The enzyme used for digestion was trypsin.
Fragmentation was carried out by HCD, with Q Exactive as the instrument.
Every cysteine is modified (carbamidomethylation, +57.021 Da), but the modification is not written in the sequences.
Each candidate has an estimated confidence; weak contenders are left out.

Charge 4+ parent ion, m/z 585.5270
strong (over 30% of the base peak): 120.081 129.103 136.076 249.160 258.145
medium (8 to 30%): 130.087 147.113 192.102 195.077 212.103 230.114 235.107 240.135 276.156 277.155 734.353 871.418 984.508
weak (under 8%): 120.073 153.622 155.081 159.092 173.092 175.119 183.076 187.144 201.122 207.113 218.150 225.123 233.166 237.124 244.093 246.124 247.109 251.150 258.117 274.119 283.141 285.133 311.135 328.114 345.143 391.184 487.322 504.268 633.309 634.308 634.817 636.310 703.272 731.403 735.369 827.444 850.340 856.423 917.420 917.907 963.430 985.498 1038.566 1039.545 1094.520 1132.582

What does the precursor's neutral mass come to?
2338.079 Da, from (m/z − 1.00728) × 4.

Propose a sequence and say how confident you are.
- LYTQDFSSEHFIHTELDEK (confidence 99%)

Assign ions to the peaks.
ion	m/z
imm. F	120.081
y1-H2O	129.103
y1-NH3	130.087
imm. Y	136.076
y1	147.113
internal FS-CO	207.113
internal TQ-H2O	212.103
internal TQ	230.114
internal FS	235.107
internal QD	244.093
a2	249.160
internal IH	251.150
y2-H2O	258.145
y2	276.156
b2	277.155
internal HF	285.133
internal TQD	345.143
y3	391.184
y4	504.268
y5	633.309
y10²⁺	634.817
y6	734.353
y7	871.418
y15²⁺	917.420
y8	984.508

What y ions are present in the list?
y1, y2, y3, y4, y5, y6, y7, y8, y10 and y15.